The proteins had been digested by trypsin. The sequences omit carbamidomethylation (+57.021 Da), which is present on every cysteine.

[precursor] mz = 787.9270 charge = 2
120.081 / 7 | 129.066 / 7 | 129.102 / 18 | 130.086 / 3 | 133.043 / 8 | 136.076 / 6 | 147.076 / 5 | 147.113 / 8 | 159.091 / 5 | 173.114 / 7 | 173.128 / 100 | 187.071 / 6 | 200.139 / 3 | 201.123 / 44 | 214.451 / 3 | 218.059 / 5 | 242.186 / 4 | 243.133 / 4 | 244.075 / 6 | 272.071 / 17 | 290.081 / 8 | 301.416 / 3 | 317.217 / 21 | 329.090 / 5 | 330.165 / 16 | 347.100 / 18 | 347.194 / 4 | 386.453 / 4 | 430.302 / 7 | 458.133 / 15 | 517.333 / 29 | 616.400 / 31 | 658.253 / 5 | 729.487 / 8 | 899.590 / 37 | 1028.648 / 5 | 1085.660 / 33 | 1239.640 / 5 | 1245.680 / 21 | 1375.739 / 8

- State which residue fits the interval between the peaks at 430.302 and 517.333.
  Spacing 87.031 -> serine (S), residue mass 87.032.

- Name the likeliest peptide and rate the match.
  * SLECGEIGIVSLGLK (99%)

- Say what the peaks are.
  y1-H2O = 129.10, y1-NH3 = 130.09, imm(C(cam)) = 133.04, y1 = 147.11, a2 = 173.13, int. GE = 187.07, b2 = 201.12, int. CG = 218.06, y2-H2O = 242.19, int. LE = 243.13, int. EC-H2O = 272.07, int. EC = 290.08, y3 = 317.22, int. ECG-H2O = 329.09, b3 = 330.17, int. ECG = 347.10, y4 = 430.30, y5 = 517.33, y6 = 616.40, b6-H2O = 658.25, y7 = 729.49, y9 = 899.59, y11 = 1085.66, y12 = 1245.68

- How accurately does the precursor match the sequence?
  Expected m/z 787.9265; deviation +0.6 ppm.

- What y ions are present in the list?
  y1, y3, y4, y5, y6, y7, y9, y11 and y12.